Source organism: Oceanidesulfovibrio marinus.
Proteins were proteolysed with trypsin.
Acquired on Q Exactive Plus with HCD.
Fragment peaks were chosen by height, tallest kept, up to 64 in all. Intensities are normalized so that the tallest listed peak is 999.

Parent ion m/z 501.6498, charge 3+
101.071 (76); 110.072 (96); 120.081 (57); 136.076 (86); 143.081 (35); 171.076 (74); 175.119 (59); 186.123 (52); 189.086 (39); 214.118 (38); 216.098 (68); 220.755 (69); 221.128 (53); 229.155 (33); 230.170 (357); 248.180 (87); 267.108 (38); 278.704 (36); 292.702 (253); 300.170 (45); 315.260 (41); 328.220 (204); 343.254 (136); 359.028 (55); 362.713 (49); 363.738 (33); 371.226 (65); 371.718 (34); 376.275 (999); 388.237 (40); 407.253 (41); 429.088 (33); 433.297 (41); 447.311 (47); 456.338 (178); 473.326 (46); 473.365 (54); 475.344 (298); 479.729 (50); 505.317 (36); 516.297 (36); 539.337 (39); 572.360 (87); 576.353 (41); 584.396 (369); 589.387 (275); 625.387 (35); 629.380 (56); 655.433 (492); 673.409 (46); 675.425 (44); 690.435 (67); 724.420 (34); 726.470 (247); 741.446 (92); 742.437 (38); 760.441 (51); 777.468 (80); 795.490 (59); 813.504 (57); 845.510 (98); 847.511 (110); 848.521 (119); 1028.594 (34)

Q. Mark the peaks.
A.
376.275,y1
655.433,b4
584.396,b3
230.170,cleaved tag
475.344,y2
589.387,y3
726.470,b5
456.338,b2
343.254,b1
572.360,y3-NH3
777.468,y5
101.071,imm(Q)
171.076,int. ST-H2O
216.098,int. TN
690.435,y4
795.490,b6-H2O
813.504,b6
186.123,int. NV-CO
760.441,y5-NH3
673.409,y4-NH3
315.260,a1
189.086,int. ST
214.118,int. NV
143.081,int. AA
1028.594,b8

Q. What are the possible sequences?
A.
* (+229.16)-IIQAASTNVK(+229.16) | 99%
Another precursor seems to contribute: (+229.16)-ASAGLPTVAEK(+229.16)/3 at m/z 501.30, with b2 388.237, y2 505.317, b4 516.297, y3 576.353, b5 629.380, y4 675.425